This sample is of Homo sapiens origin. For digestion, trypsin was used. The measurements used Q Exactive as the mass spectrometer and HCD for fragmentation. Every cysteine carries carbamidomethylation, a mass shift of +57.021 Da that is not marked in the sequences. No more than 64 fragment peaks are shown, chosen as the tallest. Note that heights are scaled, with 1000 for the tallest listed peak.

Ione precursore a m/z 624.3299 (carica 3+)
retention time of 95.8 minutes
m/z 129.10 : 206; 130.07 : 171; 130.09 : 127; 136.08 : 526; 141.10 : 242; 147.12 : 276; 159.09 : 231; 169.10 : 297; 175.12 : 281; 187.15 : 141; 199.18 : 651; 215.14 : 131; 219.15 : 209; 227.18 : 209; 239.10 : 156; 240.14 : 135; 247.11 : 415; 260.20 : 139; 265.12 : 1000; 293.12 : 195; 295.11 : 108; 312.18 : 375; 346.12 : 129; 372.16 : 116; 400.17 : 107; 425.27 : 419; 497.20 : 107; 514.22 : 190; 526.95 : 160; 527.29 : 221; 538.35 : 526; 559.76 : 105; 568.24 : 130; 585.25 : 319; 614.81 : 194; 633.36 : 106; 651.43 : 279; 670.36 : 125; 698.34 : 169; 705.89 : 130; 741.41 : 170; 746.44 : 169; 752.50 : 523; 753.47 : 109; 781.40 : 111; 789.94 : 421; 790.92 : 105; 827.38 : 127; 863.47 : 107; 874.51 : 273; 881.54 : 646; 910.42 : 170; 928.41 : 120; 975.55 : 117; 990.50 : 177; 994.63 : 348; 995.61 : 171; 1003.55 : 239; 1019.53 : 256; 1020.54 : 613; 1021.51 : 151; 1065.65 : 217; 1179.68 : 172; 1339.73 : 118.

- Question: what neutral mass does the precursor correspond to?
  1869.968 Da, found by subtracting 1.00728 from the m/z and multiplying the difference by 3.

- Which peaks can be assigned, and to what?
    136.08 imm(Y)
  175.12 y1
  240.14 int(PAA)
  265.12 a2
  312.18 y2
  346.12 int(ACN)
  372.16 b3-H2O
  400.17 int(PAAC)
  425.27 y3
  526.95 y14^3
  527.29 y14^3 13C
  538.35 y4
  585.25 int(PAACNA)
  651.43 y5
  670.36 y11^2
  705.89 y12^2
  741.41 y13^2
  752.50 y6
  781.40 y14-NH3^2
  789.94 y14^2
  881.54 y7
  994.63 y8
  1065.65 y9
  1179.68 y10
  1339.73 y11

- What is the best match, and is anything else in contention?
  EYPAACNALETLLIHR
How sure: confident